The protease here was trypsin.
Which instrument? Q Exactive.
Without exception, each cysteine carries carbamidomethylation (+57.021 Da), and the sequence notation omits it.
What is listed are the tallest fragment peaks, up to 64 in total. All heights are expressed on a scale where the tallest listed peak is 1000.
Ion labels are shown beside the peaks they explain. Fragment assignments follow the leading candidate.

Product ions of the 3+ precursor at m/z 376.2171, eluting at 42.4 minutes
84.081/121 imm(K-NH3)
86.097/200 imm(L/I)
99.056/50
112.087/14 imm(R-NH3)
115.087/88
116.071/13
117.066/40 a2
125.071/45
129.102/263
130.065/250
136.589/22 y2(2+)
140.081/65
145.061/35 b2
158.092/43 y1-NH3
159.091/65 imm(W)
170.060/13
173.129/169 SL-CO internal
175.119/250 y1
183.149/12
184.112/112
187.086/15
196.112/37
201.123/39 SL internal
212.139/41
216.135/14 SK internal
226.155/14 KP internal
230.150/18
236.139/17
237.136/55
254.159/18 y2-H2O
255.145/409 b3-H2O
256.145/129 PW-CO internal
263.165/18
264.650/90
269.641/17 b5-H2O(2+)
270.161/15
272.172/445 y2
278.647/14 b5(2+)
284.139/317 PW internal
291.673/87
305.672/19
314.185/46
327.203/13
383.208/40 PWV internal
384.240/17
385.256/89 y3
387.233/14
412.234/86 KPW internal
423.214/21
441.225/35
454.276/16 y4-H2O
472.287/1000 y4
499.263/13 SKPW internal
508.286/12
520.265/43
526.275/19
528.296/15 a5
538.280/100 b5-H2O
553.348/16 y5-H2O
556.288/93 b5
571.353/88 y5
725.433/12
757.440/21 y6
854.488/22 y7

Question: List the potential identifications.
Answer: GSKPWVSLPR
How sure: high, 99%

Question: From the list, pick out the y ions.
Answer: y1, y2, y3, y4, y5, y6 and y7.

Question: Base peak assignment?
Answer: The peak at m/z 472.287 comes from y4, that is, the last 4 residues (SLPR), charge 1+.